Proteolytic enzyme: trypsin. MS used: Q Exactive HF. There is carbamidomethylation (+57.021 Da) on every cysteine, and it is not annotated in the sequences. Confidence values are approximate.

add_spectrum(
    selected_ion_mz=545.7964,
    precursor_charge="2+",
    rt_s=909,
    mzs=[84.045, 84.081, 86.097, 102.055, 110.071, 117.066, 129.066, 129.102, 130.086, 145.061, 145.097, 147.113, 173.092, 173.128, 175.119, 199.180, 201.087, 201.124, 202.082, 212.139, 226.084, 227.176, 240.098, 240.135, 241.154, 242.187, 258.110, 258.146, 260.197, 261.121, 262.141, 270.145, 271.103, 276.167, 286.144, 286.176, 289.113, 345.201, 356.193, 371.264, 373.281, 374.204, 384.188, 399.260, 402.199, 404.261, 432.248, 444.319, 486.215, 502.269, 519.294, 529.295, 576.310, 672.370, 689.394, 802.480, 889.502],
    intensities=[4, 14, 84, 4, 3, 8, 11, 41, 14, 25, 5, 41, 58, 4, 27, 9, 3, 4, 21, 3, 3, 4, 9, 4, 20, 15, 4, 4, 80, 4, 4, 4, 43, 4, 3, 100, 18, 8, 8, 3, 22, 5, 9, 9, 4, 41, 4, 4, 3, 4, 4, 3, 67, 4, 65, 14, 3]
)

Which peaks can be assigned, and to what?
ion	m/z
y1+	175.119
y2+	276.167
y3+	404.261
y4+	519.294
y5+	576.310
y6+	689.394
y6++	345.201
y7+	802.480
y8+	889.502
b2+	145.061
b3+	202.082
b4+	289.113
b5+	402.199
y6-NH3+	672.370
b4-H2O+	271.103
b5-H2O+	384.188
a2+	117.066
a4+	261.121
a5+	374.204
internal SI-CO	173.128
internal IL-CO	199.180
internal SI	201.124
internal IL	227.176
internal GSI-H2O	240.135
internal GSI	258.146
Imm-K-NH3	84.081
Imm-L/I	86.097

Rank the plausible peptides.
SGGSILGDKTR [0.99]

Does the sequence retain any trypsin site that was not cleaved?
1 skipped, after K9.

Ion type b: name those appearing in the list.
b2, b3, b4 and b5.

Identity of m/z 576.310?
Peak m/z 576.310 -> y5+: the last 5 residues (GDKTR), charge 1+.

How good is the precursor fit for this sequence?
The calculated value is m/z 545.7962, and the resulting error is +0.4 ppm.